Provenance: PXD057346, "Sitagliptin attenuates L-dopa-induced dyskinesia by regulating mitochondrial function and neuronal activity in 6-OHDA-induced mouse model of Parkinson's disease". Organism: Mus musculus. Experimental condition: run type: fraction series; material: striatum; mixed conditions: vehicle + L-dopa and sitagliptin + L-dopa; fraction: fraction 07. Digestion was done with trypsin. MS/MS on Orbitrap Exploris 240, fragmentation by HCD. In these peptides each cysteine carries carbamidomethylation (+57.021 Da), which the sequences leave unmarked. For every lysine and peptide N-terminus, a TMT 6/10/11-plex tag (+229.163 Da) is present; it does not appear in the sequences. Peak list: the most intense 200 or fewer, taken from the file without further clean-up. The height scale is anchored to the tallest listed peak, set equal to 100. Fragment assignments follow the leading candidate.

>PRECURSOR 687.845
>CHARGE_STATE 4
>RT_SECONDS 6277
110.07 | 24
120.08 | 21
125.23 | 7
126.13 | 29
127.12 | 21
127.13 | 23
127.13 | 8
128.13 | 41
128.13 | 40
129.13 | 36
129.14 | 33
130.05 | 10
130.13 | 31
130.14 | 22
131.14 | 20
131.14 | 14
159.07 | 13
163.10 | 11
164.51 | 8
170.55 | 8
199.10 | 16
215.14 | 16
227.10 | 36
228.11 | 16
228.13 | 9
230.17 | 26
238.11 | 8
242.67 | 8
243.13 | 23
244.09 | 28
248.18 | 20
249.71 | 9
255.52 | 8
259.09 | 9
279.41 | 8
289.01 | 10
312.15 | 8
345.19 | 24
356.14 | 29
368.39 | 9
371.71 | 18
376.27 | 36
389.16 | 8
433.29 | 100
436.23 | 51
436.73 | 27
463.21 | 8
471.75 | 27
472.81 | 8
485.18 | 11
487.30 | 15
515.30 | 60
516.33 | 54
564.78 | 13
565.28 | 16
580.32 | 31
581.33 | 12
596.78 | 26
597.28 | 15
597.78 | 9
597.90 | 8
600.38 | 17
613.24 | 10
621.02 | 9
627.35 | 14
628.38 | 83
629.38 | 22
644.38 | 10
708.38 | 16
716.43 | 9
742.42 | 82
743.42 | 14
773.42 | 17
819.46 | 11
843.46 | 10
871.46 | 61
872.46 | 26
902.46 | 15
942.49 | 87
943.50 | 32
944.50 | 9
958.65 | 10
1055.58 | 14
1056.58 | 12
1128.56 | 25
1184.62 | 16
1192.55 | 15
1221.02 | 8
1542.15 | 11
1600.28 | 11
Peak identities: 126.13 [tag reporter] | 127.12 [tag reporter] | 127.13 [tag reporter] | 127.13 [tag reporter] | 128.13 [tag reporter] | 128.13 [tag reporter] | 129.13 [tag reporter] | 129.14 [tag reporter] | 130.13 [tag reporter] | 130.14 [tag reporter] | 131.14 [tag reporter] | 131.14 [tag reporter] | 159.07 [int. TG] | 199.10 [int. TP] | 215.14 [int. LT] | 227.10 [int. PE] | 228.13 [int. LN] | 230.17 [intact tag] | 243.13 [int. LE] | 244.09 [int. NE] | 259.09 [int. EE] | 345.19 [b1] | 356.14 [int. PEE] | 376.27 [y1] | 433.29 [y2] | 485.18 [int. PEEE] | 487.30 [a3] | 515.30 [b3] | 516.33 [y3-64] | 564.78 [y8-64(2+)] | 565.28 [y8-64(2+) isotope] | 580.32 [y3] | 581.33 [y3 isotope] | 596.78 [y8(2+)] | 597.28 [y8(2+) isotope] | 597.78 [y8(2+) 2nd isotope] | 600.38 [a4] | 613.24 [int. PEEEQ] | 628.38 [b4] | 629.38 [b4 isotope] | 644.38 [y4-64] | 708.38 [y4] | 742.42 [b5] | 743.42 [b5 isotope] | 773.42 [y5-64] | 843.46 [a6] | 871.46 [b6] | 872.46 [b6 isotope] | 902.46 [y6-64] | 942.49 [b7] | 943.50 [b7 isotope] | 944.50 [b7 2nd isotope] | 1055.58 [b8] | 1056.58 [b8 isotope] | 1128.56 [y8-64] | 1184.62 [b9] | 1192.55 [y8]
Best candidate: N[Deamidated]GLLNEALELTGTPEEEQM[Oxidation]GK (very high)
Calculated monoisotopic mass: 2747.3941 Da; Cleavages seen: 13 of 20; From protein: A-type voltage-gated potassium channel KCND3 (Kcnd3, Q9Z0V1); Residues: 447-467; Taxon: Mus musculus; Observed mass: 2747.351 Da